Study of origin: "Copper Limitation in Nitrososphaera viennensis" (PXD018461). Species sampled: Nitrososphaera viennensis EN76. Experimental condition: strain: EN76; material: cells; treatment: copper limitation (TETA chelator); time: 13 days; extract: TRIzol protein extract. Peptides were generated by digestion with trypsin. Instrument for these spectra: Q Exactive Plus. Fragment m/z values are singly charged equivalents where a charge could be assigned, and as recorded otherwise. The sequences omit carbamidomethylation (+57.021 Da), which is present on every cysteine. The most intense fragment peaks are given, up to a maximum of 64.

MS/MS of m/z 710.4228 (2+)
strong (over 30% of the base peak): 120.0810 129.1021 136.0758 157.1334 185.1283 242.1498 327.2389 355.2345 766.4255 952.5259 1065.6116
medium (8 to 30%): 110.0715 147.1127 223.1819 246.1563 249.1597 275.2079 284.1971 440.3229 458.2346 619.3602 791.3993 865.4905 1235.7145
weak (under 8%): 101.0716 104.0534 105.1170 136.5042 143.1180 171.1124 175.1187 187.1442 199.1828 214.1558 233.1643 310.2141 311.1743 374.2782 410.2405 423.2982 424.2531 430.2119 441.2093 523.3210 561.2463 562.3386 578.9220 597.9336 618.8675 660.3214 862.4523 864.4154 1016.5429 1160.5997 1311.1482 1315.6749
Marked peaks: 104.0534 Imm-M, 120.0810 Imm-F, 129.1021 y1-H2O, 143.1180 int GL-CO, 147.1127 y1, 157.1334 a2, 171.1124 int GL, 185.1283 b2, 214.1558 a3, 242.1498 b3, 275.2079 y2, 284.1971 int GLL, 327.2389 a4, 355.2345 b4, 374.2782 y3, 562.3386 y5, 619.3602 y6, 766.4255 y7, 865.4905 y8, 952.5259 y9, 1065.6116 y10, 1235.7145 y12
Best candidate: LAGLLSVFGGMVKK - high
Mass error: -0.6 ppm | Matched intensity: 77% | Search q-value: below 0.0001 | Protein: Putative polyketide cyclase/dehydrase (NVIE_011330, A0A060HFH4) | Species: Nitrososphaera viennensis | Residues whose order the peaks leave open: L1-A2, G10-M11